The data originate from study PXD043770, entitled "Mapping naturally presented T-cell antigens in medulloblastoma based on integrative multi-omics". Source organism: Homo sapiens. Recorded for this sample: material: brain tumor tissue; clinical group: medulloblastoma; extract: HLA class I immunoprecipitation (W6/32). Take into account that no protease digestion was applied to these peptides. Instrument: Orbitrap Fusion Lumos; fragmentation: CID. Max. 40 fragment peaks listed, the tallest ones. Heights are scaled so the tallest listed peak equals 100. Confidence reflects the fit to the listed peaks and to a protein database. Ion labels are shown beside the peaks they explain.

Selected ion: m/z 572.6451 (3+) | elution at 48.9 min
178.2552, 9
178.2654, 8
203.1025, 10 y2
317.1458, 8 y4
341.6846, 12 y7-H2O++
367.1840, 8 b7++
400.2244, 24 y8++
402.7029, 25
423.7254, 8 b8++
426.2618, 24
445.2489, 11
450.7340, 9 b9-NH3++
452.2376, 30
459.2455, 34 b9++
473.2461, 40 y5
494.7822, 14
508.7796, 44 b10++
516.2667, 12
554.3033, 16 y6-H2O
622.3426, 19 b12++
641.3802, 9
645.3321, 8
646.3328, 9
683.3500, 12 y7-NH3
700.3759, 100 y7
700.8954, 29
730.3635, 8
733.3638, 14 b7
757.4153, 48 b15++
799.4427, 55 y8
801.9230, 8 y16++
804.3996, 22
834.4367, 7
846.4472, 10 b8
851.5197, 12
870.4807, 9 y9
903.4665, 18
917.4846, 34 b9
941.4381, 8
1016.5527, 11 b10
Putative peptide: LPGDHVNIAVQVRGGPS
Probability: 0.99
Chemical formula: C74H122N24O23
Precursor mass error: +1.2 ppm
Backbone bonds with an ion: 8 of 16
From protein: Insulin-like growth factor-binding protein-like 1 (IGFBPL1, Q8WX77)
Taxon: Homo sapiens
Measured neutral mass: 1714.913 Da